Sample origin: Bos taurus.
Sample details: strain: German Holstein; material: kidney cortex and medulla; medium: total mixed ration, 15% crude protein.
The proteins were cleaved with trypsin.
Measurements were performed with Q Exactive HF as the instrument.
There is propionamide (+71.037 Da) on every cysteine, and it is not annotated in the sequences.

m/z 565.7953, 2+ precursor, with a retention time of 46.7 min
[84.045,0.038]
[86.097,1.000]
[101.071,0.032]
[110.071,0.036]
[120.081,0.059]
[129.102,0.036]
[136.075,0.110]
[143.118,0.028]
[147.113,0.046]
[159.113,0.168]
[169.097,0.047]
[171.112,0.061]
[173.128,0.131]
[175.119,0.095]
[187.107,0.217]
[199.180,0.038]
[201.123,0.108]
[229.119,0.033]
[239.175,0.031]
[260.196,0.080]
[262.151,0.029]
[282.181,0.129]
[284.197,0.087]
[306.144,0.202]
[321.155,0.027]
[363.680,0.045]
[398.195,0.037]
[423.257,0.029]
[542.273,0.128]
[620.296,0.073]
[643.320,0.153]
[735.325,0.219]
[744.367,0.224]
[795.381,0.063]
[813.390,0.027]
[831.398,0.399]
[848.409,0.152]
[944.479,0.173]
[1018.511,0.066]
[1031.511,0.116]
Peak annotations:
175.12	y1
542.27	y4
643.32	y5
744.37	y6
831.40	y7
944.48	y8
1031.51	y9
187.11	b2
321.16	y2-NH3
363.68	y6-H2O^2
813.39	y7-H2O
169.10	b2-H2O
282.18	b3-H2O
159.11	a2
173.13	internal-SL-CO
201.12	internal-SL
306.14	internal-TGF
86.10	imm L/I
120.08	imm F
136.08	imm Y
Best hit: VSLSTTGFYR - 0.99
Modified residues: none; Molecular formula: C51H79N13O16; Error: -0.6 ppm; Cleavages seen: 7 of 9; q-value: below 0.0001; Protein match: Xanthine dehydrogenase/oxidase (XDH, P80457); Precursor neutral mass: 1129.576 Da; Residues the ladder does not order: G7-Y9
Another precursor seems to contribute: LGLLDEQTSR, 2+, precursor 566.30. Ions: b2 171.11, y2 262.15, b3 284.20, y5 620.30, y6 735.33, y7 848.41, y9 1018.51